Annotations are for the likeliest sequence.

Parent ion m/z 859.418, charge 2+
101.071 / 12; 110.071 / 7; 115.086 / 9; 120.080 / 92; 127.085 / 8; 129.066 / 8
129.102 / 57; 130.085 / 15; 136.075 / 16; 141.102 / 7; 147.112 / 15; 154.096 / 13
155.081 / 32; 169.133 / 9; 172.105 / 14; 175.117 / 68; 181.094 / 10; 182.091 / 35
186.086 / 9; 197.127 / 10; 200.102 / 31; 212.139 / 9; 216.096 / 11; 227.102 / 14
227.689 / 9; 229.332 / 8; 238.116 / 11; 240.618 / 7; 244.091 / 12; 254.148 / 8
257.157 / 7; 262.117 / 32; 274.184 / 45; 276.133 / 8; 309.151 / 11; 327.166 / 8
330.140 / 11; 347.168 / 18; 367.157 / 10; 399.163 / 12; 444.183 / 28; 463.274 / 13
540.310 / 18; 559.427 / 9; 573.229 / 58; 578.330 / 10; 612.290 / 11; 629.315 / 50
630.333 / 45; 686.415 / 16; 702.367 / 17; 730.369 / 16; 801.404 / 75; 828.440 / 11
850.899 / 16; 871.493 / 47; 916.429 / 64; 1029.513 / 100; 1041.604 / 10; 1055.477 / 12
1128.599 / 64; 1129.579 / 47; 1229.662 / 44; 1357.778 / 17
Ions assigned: {"y1": 175.117, "y2": 274.184, "y5": 629.315, "y6": 730.369, "y7": 801.404, "y8": 916.429, "y9": 1029.513, "y10": 1128.599, "b2": 200.102, "b3": 347.168, "y2-17": 257.157, "y5-17": 612.290, "b2-18": 182.091, "b3-17": 330.140, "b4-17": 444.183, "b5-17": 573.229, "a1": 101.071, "a2": 172.105, "parent-17^2": 850.899, "internal NE-28": 216.096, "internal PE": 227.102, "internal NE": 244.091, "internal FN": 262.117, "imm F": 120.080}
Possible peptides:
1) QAFNEVLDATPEEVR, almost certain
Elemental formula: C74H116N20O27
Calculated monoisotopic mass: 1716.8319 Da
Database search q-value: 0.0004
Source protein: Secreted protein (SCO6225, O86590)
Taxon: Streptomyces coelicolor
Precursor neutral mass: 1716.821 Da
Stretches of unproven order: Q1-A2, N4-E5, P11-E13

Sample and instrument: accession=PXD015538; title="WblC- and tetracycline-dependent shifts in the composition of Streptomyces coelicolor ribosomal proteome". The specimen is from Streptomyces coelicolor A3(2). Sample details: strain: A3(2); material: 70S ribosome fraction; genotype: wblC deletion mutant; treatment: tetracycline; dose: 0.25 µg/ml; time: 2 h. The proteins were cleaved with trypsin. Note that the data were acquired on Q Exactive with HCD fragmentation.